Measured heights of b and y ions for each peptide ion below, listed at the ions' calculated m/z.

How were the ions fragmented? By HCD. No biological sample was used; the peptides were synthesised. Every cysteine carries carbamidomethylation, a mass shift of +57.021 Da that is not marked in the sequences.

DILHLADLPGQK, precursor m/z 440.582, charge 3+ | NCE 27
'429.246' '100' <y4>
'778.409' '59' <b7>
'546.314' '48' <y10++>
'215.126' '47' <y4++>
'841.478' '27' <y8>
'489.772' '25' <y9++>
'332.193' '18' <y3>
'332.195' '18' <b6++>
'728.394' '14' <y7>
'479.261' '13' <b4>
'229.118' '11' <b2>
'663.382' '11' <b6>
'592.345' '11' <b5>
'657.357' '10' <y6>
'542.330' '9' <y5>
'891.493' '5' <b8>
'147.113' '4' <y1>
'275.171' '3' <y2>
'389.708' '3' <b7++>
'271.668' '2' <y5++>
'240.134' '2' <b4++>
'602.856' '1' <y11++>
'494.777' '1' <b9++>
'446.250' '1' <b8++>
'296.676' '1' <b5++>
'138.089' '1' <y2++>

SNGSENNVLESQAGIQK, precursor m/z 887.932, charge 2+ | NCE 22
'973.531' '100' <y9>
'731.405' '45' <y7>
'860.447' '41' <y8>
'802.333' '27' <b8>
'275.171' '25' <y2>
'445.277' '24' <y4>
'787.394' '22' <y15++>
'1072.600' '21' <y10>
'1300.686' '18' <y12>
'1186.643' '17' <y11>
'516.314' '14' <y5>
'1044.459' '13' <b10>
'644.373' '11' <y6>
'1330.587' '11' <b13>
'147.113' '10' <y1>
'1429.728' '9' <y13>
'915.417' '8' <b9>
'1387.608' '6' <b14>
'475.178' '6' <b5>
'703.264' '6' <b7>
'1259.550' '5' <b12>
'1500.693' '5' <b15>
'758.884' '5' <y14++>
'202.082' '5' <b2>

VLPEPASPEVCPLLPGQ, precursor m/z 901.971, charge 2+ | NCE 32
'301.151' '100' <y3>
'204.098' '23' <y2>
'147.076' '21' <y1>
'1179.571' '7' <b11>
'414.235' '6' <y4>
'1019.541' '5' <b10>
'1502.792' '4' <b14>
'694.377' '4' <b7>
'1389.708' '3' <b13>
'920.472' '2' <b9>
'624.372' '2' <y6>
'784.402' '1' <y7>
'439.255' '1' <b4>
'213.160' '1' <b2>
'1109.566' '1' <y10>
'607.345' '1' <b6>

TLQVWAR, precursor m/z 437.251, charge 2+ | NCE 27
'659.362' '100' <y5>
'531.304' '40' <y4>
'432.235' '23' <y3>
'215.139' '21' <b2>
'343.198' '7' <b3>
'246.156' '7' <y2>
'175.119' '6' <y1>
'330.185' '3' <y5++>
'772.446' '3' <y6>
'386.727' '2' <y6++>
'442.266' '1' <b4>

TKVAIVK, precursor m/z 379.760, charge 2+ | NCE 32
'529.371' '100' <y5>
'246.181' '69' <y2>
'147.113' '54' <y1>
'430.302' '41' <y4>
'230.150' '28' <b2>
'359.265' '17' <y3>
'513.340' '14' <b5>
'329.218' '13' <b3>
'400.255' '12' <b4>
'657.466' '10' <y6>
'612.408' '2' <b6>